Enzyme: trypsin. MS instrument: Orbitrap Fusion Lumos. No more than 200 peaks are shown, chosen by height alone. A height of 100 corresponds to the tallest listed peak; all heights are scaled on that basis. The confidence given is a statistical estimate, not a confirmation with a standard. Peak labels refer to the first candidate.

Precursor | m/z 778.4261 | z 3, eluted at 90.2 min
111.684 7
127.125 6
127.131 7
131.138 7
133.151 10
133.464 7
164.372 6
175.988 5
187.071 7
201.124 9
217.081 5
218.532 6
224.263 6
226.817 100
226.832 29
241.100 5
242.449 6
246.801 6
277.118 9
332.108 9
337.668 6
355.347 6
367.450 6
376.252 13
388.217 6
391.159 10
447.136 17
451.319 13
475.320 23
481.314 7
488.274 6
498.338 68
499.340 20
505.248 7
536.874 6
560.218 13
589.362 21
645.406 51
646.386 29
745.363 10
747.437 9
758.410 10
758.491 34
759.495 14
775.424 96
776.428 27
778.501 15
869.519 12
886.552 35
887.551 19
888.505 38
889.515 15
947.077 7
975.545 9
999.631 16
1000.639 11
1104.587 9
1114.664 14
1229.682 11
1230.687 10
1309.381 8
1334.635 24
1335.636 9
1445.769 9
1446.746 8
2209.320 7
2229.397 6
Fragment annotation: y4 (498.34), y5 +F (645.41), y6 +L (758.49), y7 +Q (886.55), y8 +I (999.63), y9 +D (1114.66), y10 +D (1229.68), y12 +SE (1445.77), b1 +(tmtpro)-A (376.25), b2 +V (475.32), b3 +N (589.36), b4 +G (646.39), b5 +E (775.42), b6 +L (888.51), b7 +S (975.55), b8 +E (1104.59), b10 +DD (1334.64), y4-NH3 (481.31), y7-NH3 (869.52), b5-NH3 (758.41), a5 (747.44), internal GE (187.07), internal LS (201.12), internal SE (217.08), internal SED (332.11), internal SEDD (447.14), reporter ion (127.13), reporter ion (127.13), reporter ion (131.14), reporter ion (133.15), y4 isotope (499.34), y6 isotope (759.50), b5 isotope (776.43), y7 isotope (887.55), b6 isotope (889.52), y8 isotope (1000.64), y10 isotope (1230.69), b10 isotope (1335.64)
Top candidate: (tmtpro)-AVNGELSEDDIQLFPLLR
Estimated confidence: 99%
Modified residues: a TMTpro tag on the N-terminus
Theoretical neutral mass: 2332.2599 Da
Error: -1.5 ppm
Explained intensity: 69%
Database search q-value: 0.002
Precursor neutral mass: 2332.256 Da
Residues whose order the peaks leave open: P15-R18